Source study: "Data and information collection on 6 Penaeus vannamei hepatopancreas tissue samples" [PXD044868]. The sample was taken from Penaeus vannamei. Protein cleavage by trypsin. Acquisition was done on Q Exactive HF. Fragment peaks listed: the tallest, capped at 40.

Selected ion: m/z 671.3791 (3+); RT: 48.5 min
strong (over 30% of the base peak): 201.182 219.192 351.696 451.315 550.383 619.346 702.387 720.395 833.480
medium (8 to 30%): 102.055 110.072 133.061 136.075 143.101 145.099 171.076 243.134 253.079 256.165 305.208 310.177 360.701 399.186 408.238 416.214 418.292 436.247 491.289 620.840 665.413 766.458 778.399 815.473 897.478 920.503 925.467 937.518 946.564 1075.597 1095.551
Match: [iTRAQ8plex]-WQTLIEGNTDVK[iTRAQ8plex] (confident)
Formula: C76[13C]14H146N22[15N]2O27; Monoisotopic mass: 2011.1200 Da; Share of listed intensity explained: 53%; Bond coverage: 10 of 11; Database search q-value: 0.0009; Taxon: Penaeus vannamei; Neutral mass: 2011.115 Da; Order not shown by the fragments: G7-N8
Peak assignments:
- imm E, 102.055
- IE internal, 243.134
- tag ion, 305.208
- y1, 451.315
- b1, 491.289
- y2, 550.383
- b2, 619.346
- y3, 665.413
- b3-18, 702.387
- b3, 720.395
- y4, 766.458
- b4-18, 815.473
- b4, 833.480
- y6-17, 920.503
- y6, 937.518
- b5, 946.564
- b6, 1075.597